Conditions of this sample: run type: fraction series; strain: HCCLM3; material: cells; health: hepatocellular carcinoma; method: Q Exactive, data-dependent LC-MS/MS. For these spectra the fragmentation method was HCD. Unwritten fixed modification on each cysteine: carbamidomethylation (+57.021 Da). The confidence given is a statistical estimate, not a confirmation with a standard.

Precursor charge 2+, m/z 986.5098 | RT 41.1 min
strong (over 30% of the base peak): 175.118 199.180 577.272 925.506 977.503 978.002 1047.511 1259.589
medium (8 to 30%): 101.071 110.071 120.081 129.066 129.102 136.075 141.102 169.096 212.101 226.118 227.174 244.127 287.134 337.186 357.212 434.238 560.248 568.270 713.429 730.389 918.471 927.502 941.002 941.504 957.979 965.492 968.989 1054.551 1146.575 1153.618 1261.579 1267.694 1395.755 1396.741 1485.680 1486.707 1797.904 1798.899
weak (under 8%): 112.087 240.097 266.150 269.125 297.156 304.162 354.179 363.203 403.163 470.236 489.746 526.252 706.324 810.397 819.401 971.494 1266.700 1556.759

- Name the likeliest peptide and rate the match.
  1. LISGVSRPDEVLECIER | near certain

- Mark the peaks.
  {"112.087": "Imm-R-NH3", "175.118": "y1", "199.180": "a2", "226.118": "internal SGV-H2O", "227.174": "b2", "244.127": "internal SGV", "287.134": "y2-NH3", "304.162": "y2", "357.212": "internal ISGV", "403.163": "internal LEC", "560.248": "y4-NH3", "577.272": "y4", "706.324": "y5", "713.429": "b7", "819.401": "y6", "918.471": "y7", "925.506": "b9", "977.503": "parent-H2O++", "978.002": "parent-NH3++", "1047.511": "y8", "1054.551": "b10", "1153.618": "b11", "1259.589": "y10", "1266.700": "b12", "1267.694": "b12 isotope", "1395.755": "b13", "1485.680": "y12-NH3", "1797.904": "b16", "1798.899": "b16 isotope"}

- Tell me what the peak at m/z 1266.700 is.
  m/z 1266.700 is assigned as b12, that is, the first 12 residues (LISGVSRPDEVL), charge 1+.

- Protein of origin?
  Queuine tRNA-ribosyltransferase accessory subunit 2 (QTRT2, Q9H974), residues 250 to 266.

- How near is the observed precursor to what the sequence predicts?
  The m/z should be 986.5120 in theory, so the error is -2.3 ppm.